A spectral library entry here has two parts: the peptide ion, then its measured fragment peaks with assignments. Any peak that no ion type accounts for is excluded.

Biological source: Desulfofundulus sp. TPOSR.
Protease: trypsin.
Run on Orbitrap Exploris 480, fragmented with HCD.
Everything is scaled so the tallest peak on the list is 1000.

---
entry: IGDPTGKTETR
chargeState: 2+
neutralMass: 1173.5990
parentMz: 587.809
mz_values: [171.113,175.120,199.109,276.168,286.140,383.193,384.224,387.710,396.716,405.207,436.237,445.242,466.233,484.241,493.750,502.757,506.258,522.261,531.266,578.805,614.316,634.352,691.376,774.412,792.424,871.452,889.476,899.445,1004.504,1061.529]
intensity_values: [56,26,28,169,96,13,33,11,51,16,76,1000,13,20,18,148,112,25,290,42,22,38,204,15,147,16,274,35,28,74]
ann: ["b2","y1","internal PT","y2","b3","b4","internal PTGK","y7-H2O++","y7++","y3","y8-H2O++","y8++","b5-H2O","b5","y9-H2O++","y9++","y4","y10-H2O++","y10++","precursor-H2O++","internal PTGKTE","y5","y6","y7-H2O","y7","a9","y8","b9","y9","y10"]
Assignment confidence: 0.99

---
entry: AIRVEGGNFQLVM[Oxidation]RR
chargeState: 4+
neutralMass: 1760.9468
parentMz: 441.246
mz_values: [102.056,112.087,120.081,157.135,175.119,341.228,342.200,345.710,377.739,409.740,451.273,483.274,526.618,540.294,560.297,564.313,565.318,569.344,588.812,597.318,683.394,797.428]
intensity_values: [218,179,1000,791,566,335,180,255,225,331,487,315,994,165,178,567,637,211,174,375,281,251]
ann: ["Imm-E","Imm-R-NH3","Imm-F","a2","y1","b3","b7++","y5++","y6-CH4SO++","y6++","y7-CH4SO++","y7++","y13+++","y8++","y4-NH3","y14+++","y10-CH4SO++","b5","y10-NH3++","y10++","b7","b8"]
Assignment confidence: 0.99

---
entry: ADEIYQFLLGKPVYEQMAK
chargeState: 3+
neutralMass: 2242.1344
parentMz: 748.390
mz_values: [101.072,102.055,120.081,129.102,136.077,159.078,187.072,200.140,316.115,401.205,429.199,439.198,483.245,552.286,632.343,762.421,769.364,817.457,817.936,826.448,907.983,964.522,965.479,1150.610,1263.683,1376.771]
intensity_values: [192,308,204,487,312,177,819,332,811,105,146,200,148,212,158,270,183,128,187,203,703,145,1000,783,345,108]
ann: ["Imm-Q","Imm-E","Imm-F","y1-H2O","Imm-Y","a2","b2","y2-H2O","b3","a4","b4","internal YQF","y8++","internal IYQF","y11++","y13++","y6","y14-H2O++","y14-NH3++","y14++","y15++","y16++","y8","y10","y11","y12"]
Assignment confidence: 0.99

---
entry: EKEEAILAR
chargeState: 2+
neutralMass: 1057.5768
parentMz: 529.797
mz_values: [102.055,175.119,240.135,246.157,258.144,359.241,369.176,387.190,465.278,472.325,520.792,543.362,672.407,783.443,801.450]
intensity_values: [114,225,539,144,170,227,135,81,146,214,440,435,560,113,1000]
ann: ["a1","y1","b2-H2O","y2","b2","y3","b3-H2O","b3","y8++","y4","precursor-H2O++","y5","y6","y7-H2O","y7"]
Assignment confidence: 0.99